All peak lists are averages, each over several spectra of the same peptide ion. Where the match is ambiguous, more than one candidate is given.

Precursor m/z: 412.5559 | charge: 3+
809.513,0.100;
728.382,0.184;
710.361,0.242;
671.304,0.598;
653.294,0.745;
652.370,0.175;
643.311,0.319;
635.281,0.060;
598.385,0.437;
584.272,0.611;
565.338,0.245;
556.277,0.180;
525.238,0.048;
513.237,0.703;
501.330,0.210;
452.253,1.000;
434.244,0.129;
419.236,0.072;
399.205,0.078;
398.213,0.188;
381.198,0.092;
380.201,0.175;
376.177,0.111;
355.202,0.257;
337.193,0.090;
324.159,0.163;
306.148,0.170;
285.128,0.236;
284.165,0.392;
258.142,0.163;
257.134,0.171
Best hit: HFLDASLPAHK
How sure: near certain, 99%
Could also be: -
PTMs: none
Elemental formula: C57H86N16O15
Calculated mass: 1234.6459 Da
Share of listed intensity explained: 80%
Bond coverage: 8 of 10
Ions assigned: 257.134 (a2), 284.165 (y2), 285.128 (b2), 306.148 (int. PAH), 337.193 (y3-18), 355.202 (y3), 376.177 (int. FLD), 380.201 (b3-18), 381.198 (b3-18 13C), 398.213 (b3), 419.236 (int. LPAH), 434.244 (y4-18), 452.253 (y4), 513.237 (b4), 556.277 (a5), 565.338 (y5), 584.272 (b5), 643.311 (a6), 652.370 (y6), 653.294 (b6-18), 671.304 (b6)

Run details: The origin of the sample is Zea mays. Fragmentation used: CID.